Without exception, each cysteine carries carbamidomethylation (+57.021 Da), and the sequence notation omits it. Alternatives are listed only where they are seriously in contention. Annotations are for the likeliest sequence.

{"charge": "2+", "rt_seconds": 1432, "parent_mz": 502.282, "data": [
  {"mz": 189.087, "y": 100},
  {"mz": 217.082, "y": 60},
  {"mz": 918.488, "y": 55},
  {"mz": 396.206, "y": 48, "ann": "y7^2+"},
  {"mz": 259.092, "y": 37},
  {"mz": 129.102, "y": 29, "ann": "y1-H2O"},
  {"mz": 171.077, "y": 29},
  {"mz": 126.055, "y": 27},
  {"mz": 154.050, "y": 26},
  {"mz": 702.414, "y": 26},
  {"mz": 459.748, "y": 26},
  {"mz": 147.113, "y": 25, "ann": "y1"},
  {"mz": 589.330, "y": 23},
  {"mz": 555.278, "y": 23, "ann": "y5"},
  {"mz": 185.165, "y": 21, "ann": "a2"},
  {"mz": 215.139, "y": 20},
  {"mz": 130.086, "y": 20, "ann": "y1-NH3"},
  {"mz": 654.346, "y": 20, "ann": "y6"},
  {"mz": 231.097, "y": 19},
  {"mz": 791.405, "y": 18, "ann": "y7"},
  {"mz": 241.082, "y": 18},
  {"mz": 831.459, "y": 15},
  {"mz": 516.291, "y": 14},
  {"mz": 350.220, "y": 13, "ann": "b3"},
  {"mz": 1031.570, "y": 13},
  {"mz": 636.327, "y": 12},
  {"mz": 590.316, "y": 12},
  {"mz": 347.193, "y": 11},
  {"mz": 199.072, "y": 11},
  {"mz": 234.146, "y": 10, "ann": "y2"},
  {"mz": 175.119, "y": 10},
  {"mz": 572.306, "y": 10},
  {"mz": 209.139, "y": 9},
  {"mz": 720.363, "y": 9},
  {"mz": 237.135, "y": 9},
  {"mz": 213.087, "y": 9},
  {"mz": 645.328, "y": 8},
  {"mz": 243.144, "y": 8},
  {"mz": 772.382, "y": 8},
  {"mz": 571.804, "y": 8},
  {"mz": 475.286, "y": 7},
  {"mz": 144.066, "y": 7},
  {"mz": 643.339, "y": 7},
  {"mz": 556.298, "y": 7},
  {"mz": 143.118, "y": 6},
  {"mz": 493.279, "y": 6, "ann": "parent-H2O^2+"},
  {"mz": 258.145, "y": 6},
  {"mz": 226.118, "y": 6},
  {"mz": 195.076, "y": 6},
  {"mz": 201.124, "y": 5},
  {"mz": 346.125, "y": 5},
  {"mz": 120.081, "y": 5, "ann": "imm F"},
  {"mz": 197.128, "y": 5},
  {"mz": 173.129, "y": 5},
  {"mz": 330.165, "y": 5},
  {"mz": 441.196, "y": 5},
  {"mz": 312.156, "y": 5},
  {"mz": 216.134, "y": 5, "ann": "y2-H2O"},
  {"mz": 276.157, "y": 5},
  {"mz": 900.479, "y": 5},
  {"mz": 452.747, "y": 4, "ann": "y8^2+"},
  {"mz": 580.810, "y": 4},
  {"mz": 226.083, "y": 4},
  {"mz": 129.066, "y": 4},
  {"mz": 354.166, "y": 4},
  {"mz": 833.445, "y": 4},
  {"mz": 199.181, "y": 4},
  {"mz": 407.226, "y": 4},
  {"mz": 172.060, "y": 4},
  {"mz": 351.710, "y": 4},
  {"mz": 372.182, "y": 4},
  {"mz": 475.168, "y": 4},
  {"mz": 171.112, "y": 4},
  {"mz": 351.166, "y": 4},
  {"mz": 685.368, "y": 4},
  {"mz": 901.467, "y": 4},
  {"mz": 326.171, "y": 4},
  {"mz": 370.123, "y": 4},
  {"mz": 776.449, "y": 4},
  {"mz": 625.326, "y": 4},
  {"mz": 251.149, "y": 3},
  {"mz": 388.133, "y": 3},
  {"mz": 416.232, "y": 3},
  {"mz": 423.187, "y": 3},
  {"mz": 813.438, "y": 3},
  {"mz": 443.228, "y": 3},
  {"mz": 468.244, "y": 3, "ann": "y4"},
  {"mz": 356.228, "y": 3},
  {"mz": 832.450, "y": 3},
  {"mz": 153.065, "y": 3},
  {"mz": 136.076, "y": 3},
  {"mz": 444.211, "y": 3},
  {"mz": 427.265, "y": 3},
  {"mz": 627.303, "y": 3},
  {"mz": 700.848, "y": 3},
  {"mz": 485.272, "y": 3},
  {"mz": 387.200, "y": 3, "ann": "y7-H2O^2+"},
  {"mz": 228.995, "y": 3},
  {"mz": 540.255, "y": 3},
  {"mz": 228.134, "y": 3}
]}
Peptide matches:
1) VIHVSSFSK - 0.99
Modified residues: none
Chemical formula: C46H74N12O13
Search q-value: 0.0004
Neutral mass: 1002.549 Da
Residues the ladder does not order: S6-F7

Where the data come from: Recorded for this sample: organism: Metallosphaera javensis and Candidatus Micrarchaeota ARM-1; material: whole cells; treatment: co-culture with symbiont ARM-1. Proteolytic enzyme: trypsin. Recorded with HCD fragmentation (instrument: Orbitrap Exploris 480).